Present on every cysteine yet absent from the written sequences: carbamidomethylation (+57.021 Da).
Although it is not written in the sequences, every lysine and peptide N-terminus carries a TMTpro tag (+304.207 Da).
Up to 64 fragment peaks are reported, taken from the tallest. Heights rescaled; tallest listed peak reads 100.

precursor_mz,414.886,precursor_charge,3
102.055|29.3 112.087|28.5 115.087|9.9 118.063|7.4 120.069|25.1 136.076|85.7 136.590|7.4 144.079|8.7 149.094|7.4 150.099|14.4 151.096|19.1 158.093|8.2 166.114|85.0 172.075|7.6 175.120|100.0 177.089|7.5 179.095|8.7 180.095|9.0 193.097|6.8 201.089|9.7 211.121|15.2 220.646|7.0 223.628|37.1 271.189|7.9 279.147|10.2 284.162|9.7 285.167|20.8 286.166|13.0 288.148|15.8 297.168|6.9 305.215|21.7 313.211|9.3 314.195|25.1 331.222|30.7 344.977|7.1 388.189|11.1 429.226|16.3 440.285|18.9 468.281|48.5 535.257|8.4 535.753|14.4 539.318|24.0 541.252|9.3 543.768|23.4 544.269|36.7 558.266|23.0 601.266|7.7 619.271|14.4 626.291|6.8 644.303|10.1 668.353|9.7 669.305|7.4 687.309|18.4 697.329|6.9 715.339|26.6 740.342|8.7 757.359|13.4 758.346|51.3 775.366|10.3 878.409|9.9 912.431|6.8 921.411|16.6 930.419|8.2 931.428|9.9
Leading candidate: YAEEDRR
Posterior probability: 0.99
Runners-up: none
Backbone bonds with an ion: 6 of 6; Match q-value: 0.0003; Source protein: Stress-70 protein, mitochondrial (Hspa9, P38647); Observed mass: 1241.636 Da; Stretches of unproven order: none
Fragment assignments: 102.055 (imm E); 112.087 (imm R-NH3); 136.076 (imm Y); 158.093 (y1-NH3); 166.114 (y2^2); 175.120 (y1); 201.089 (int(AE)); 223.628 (y3^2); 279.147 (y4-H2O^2); 288.148 (y4^2); 305.215 (intact tag); 313.211 (y2-H2O); 314.195 (y2-NH3); 331.222 (y2); 388.189 (y6^2); 429.226 (y3-NH3); 440.285 (a1); 468.281 (b1); 539.318 (b2); 558.266 (y4-NH3); 668.353 (b3); 687.309 (y5-NH3); 757.359 (y6-H2O); 758.346 (y6-NH3); 775.366 (y6); 912.431 (b5)

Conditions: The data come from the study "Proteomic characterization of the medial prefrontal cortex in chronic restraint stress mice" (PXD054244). Biological source: Mus musculus. Sample conditions: material: medial prefrontal cortex. The protease used was trypsin. Instrument of acquisition: Orbitrap Fusion Lumos.